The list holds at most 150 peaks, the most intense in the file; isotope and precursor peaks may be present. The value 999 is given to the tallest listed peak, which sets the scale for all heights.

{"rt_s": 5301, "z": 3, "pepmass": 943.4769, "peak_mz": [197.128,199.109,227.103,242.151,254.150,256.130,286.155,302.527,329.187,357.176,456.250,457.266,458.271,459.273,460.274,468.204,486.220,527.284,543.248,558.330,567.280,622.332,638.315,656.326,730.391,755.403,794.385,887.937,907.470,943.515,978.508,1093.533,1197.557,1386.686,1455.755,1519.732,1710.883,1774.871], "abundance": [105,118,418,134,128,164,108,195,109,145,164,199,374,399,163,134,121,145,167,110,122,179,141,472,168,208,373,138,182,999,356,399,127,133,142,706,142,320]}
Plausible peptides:
* AVEDAGLVWIGPTPESIDALGDKM[+15.9949]TAR - good
Mods: oxidation on M24
Calculated monoisotopic mass: 2827.4062 Da
Backbone bonds with an ion: 10 of 26
Observed mass: 2827.409 Da
Order not shown by the fragments: A1-A5, W9-I10, G11-I17, G21-D22, K23-R27
Matched peaks:
b7 656.33
int PE 227.10
y10 1093.53
y7 794.39
y9 978.51
y17 1774.87
b8 755.40
y8 907.47
y5 622.33
y7-CH4SO 730.39
b6 543.25
int GPT 256.13
int DAGL 357.18
y14-CH4SO 1455.76
b7-H2O 638.32
y17++ 887.94
int AGL 242.15
b5 486.22
int PT 199.11
int VW 286.16

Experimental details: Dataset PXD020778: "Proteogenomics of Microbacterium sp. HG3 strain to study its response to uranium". Source organism: Microbacterium sp. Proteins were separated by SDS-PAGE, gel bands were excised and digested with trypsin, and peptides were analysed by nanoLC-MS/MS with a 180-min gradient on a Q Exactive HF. Recorded for this sample: strain: HG3. Proteins were cut into peptides with trypsin. Data were collected on Q Exactive HF.